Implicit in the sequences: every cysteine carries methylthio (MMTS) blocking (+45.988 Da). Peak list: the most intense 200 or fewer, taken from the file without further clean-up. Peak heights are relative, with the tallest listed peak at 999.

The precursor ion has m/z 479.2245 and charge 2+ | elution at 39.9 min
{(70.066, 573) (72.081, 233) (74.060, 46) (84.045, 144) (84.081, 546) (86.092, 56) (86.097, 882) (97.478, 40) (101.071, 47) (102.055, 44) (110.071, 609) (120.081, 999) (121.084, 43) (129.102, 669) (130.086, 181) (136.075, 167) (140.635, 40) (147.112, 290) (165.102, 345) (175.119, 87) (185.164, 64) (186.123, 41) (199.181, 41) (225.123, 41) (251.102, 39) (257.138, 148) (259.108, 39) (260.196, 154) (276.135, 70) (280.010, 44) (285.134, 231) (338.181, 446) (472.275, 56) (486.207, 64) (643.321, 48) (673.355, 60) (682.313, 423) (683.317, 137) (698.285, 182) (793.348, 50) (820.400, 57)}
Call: FQTQDYR
Match probability: 0.85
Also possible: -
PTMs: none | Calculated mass: 956.4352 Da | Intensity explained: 32% | Cleavages seen: 3 of 6 | From protein: THO complex subunit 2 (THO2, P53552) | Observed mass: 956.434 Da | Residues whose order the peaks leave open: F1-Q2, T3-D5
Fragment matches:
74.060  imm(T)
84.045  imm(Q-NH3)
101.071  imm(Q)
120.081  imm(F)
121.084  imm(F) isotope
136.075  imm(Y)
175.119  y1+
259.108  b2-NH3+
276.135  b2+
338.181  y2+
682.313  y5+
683.317  y5+ isotope
793.348  y6-NH3+
Likely co-fragmented peptide: HFSNPDLK (2+, m/z 479.24): y1+ 147.112, y2+ 260.196, b2+ 285.134, y4+ 472.275, b4+ 486.207, y6+ 673.355, b6+ 698.285

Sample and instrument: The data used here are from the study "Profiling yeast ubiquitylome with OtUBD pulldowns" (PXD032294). Source species: Saccharomyces cerevisiae. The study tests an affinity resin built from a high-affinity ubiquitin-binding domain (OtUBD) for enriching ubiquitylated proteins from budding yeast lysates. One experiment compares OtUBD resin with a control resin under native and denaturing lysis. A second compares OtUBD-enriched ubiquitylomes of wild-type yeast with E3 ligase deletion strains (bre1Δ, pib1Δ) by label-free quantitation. Recorded for this sample: material: whole cell lysate, affinity pulldown eluate; medium: YPD; time: mid-exponential phase. The proteins were cleaved with trypsin. Instrument: Q Exactive.